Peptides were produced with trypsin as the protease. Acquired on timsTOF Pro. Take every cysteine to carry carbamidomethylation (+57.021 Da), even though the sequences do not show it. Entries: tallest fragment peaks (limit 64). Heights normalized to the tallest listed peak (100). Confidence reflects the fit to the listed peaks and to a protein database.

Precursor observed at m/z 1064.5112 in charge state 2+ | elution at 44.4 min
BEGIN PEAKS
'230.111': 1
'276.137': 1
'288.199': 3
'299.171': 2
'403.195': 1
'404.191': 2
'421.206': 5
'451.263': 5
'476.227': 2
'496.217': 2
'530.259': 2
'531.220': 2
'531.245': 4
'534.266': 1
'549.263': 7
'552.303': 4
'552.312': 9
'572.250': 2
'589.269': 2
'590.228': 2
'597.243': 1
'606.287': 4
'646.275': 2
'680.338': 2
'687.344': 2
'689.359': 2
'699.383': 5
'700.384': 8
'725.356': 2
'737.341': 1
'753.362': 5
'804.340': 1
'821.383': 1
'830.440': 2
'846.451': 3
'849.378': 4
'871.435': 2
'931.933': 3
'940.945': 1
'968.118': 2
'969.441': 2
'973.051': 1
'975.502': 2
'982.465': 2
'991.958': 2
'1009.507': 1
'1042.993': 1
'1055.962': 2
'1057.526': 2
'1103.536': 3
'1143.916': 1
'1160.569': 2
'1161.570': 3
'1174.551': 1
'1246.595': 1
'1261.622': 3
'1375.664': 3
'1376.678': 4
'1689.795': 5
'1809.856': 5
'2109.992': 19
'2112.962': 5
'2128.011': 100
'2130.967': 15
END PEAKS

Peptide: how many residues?
It contains 18 residues.

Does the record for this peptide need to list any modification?
No reportable modification.

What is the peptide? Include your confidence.
FTATQGFNTGEQFFTYLR (99%)

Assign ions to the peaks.
y2 288.199
y3 451.263
y4 552.312
y5 699.383
y6 846.451
y8 1103.536
y9 1160.569
y10 1261.622
y11 1375.664
b4 421.206
b5 549.263
b6 606.287
b7 753.362
y14-H2O 1689.795
y16-NH3++ 931.933
y17-NH3++ 982.465
b4-H2O 403.195
b6-NH3 589.269
b8-H2O 849.378
a7 725.356
parent 2128.011
y9 M+1 1161.570
y11 M+1 1376.678

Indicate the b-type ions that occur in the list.
b4, b5, b6 and b7.

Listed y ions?
y2, y3, y4, y5, y6, y8, y9, y10 and y11.

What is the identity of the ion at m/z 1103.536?
It is y8 at m/z 1103.536: the last 8 residues (EQFFTYLR), charge 1+.

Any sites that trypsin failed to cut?
No missed sites.